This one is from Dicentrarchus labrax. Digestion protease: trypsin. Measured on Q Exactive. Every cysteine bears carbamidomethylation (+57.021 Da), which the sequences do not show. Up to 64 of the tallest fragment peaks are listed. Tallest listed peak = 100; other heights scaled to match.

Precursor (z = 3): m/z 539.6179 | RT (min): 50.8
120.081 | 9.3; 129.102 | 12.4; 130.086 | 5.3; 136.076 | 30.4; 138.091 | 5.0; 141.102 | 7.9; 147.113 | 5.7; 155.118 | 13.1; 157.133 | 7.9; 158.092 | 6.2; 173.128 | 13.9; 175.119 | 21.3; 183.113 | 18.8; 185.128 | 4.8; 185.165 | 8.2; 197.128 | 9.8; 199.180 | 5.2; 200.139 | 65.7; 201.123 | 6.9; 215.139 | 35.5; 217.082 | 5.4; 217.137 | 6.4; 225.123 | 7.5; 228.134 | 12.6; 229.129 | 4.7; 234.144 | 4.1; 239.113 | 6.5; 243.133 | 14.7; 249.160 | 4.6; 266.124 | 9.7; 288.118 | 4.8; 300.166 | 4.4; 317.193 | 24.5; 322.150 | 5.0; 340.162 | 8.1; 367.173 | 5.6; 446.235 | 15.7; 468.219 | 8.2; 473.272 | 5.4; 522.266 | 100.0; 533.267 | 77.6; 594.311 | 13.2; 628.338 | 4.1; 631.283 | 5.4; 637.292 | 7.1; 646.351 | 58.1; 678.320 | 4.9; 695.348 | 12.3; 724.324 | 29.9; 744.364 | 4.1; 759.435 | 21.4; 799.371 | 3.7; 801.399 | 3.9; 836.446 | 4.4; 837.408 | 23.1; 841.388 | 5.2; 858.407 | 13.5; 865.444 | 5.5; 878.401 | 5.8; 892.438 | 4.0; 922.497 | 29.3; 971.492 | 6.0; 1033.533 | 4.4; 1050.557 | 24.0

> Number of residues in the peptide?
Length: 14 residues.

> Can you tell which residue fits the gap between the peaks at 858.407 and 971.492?
Observed 113.085, residue mass 113.084, matched to leucine or isoleucine (L/I).

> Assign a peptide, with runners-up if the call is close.
NLTTHQYLLSEAAR
P(correct): 0.99
Not ruled out: none found

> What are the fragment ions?
imm. Y 136.076, y1-NH3 158.092, int(LS-CO) 173.128, y1 175.119, int(LS-H2O) 183.113, int(LT-H2O) 197.128, a2 200.139, int(LS) 201.123, int(LT) 215.139, int(SE) 217.082, b2 228.134, y2-NH3 229.129, int(TH) 239.113, int(HQ) 266.124, int(SEA) 288.118, y3-NH3 300.166, y3 317.193, int(TTH-H2O) 322.150, int(TTH) 340.162, int(THQ) 367.173, y4 446.235, int(TTHQ) 468.219, y5 533.267, y10^2 594.311, y6-H2O 628.338, y6 646.351, b6-NH3 678.320, b6 695.348, y7 759.435, b7-NH3 841.388, b7 858.407, y8 922.497, b8 971.492, y9-NH3 1033.533, y9 1050.557

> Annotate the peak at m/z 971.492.
m/z 971.492 corresponds to b8, i.e. the first 8 residues (NLTTHQYL), charge 1+.

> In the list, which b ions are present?
b2, b6, b7 and b8.

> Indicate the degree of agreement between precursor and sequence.
The calculated m/z is 539.6179, so the error is 0.0 ppm.

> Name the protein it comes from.
Constitutive coactivator of PPAR-gamma-like protein 2 (fam120c, A0A8P4GN28), residues 225 to 238.